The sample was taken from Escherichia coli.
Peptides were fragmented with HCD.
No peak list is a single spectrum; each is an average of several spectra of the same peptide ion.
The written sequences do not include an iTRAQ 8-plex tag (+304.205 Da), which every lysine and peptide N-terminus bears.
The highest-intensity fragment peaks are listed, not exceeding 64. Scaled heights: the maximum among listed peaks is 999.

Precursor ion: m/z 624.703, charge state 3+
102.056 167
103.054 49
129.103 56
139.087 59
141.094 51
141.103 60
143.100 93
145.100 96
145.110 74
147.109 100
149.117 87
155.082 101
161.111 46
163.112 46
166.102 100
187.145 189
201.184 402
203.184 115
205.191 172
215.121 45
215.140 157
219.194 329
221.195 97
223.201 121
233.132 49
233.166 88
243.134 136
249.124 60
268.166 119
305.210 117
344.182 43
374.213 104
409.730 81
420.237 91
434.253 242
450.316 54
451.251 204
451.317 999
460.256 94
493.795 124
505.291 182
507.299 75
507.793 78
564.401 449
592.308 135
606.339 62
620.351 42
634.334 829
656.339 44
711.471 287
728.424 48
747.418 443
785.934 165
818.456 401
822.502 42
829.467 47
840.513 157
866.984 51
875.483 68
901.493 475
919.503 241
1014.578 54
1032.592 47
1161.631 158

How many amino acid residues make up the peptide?
11 amino acid residues.

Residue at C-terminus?
Lysine (K)

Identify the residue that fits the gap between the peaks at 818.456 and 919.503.
The two peaks differ by 101.047; this matches threonine (T), residue mass 101.048.

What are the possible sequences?
EAELATLEFLK - high, 99%

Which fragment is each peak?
[(102.056, "immonium E"), (187.145, "internal TL-CO"), (215.140, "internal TL"), (243.134, "internal EL"), (305.210, "whole tag"), (344.182, "internal TLE"), (434.253, "b1"), (451.317, "y1"), (505.291, "b2"), (564.401, "y2"), (606.339, "a3"), (634.334, "b3"), (711.471, "y3"), (747.418, "b4"), (818.456, "b5"), (822.502, "y4-H2O"), (840.513, "y4"), (901.493, "b6-H2O"), (919.503, "b6"), (1014.578, "b7-H2O"), (1032.592, "b7"), (1161.631, "b8")]